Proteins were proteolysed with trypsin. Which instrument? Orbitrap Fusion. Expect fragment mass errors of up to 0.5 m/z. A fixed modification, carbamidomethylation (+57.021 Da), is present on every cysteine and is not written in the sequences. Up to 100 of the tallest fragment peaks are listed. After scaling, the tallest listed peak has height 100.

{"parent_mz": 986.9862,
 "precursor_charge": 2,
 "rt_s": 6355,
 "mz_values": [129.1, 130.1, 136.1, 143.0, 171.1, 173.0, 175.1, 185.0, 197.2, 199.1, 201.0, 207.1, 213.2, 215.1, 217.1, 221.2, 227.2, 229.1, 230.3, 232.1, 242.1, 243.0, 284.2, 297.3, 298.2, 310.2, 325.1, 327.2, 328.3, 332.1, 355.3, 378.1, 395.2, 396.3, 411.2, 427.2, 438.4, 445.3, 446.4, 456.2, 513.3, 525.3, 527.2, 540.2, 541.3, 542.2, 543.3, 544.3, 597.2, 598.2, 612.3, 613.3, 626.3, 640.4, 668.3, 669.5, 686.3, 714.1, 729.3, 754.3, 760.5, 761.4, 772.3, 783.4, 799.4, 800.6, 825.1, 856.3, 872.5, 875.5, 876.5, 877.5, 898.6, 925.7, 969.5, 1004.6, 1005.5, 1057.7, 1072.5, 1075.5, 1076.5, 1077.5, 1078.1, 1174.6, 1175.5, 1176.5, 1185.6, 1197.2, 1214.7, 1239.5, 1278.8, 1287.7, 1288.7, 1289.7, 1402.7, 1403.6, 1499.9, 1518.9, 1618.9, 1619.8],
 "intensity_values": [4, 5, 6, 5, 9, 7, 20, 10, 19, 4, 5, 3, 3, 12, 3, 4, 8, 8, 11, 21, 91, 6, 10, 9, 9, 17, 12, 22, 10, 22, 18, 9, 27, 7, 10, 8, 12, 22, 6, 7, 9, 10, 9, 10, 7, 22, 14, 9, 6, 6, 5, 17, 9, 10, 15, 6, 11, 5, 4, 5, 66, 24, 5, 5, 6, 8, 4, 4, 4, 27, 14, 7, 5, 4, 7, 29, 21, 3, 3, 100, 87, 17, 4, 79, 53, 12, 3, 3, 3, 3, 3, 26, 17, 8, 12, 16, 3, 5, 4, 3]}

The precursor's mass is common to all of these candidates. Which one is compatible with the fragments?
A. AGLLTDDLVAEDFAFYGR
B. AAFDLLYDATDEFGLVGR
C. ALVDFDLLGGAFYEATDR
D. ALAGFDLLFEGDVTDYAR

A fits best. Count of matched b and y ions: 21 for A, 3 for B, 7 for C and 4 for D.

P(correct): 99%
Annotation:
1075.5: y9
242.1: b3
1174.6: y10
760.5: y6
1175.5: y10 isotope
1004.6: y8
875.5: y7
395.2: y3
1287.7: y11
761.4: y6 isotope
327.2: a4
542.2: y4
232.1: y2
1005.5: y8 isotope
175.1: y1
355.3: b4
613.3: y5
1288.7: y11 isotope
668.3: b7-H2O
876.5: y7 isotope
215.1: y2-NH3
1402.7: y12
438.4: b5-H2O
686.3: b7
525.3: y4-NH3
456.2: b5
396.3: y3 isotope
969.5: b10
799.4: b8
136.1: imm. Y
669.5: b7-H2O isotope
898.6: b9
129.1: b2
1618.9: y14
1619.8: y14 isotope
1185.6: a12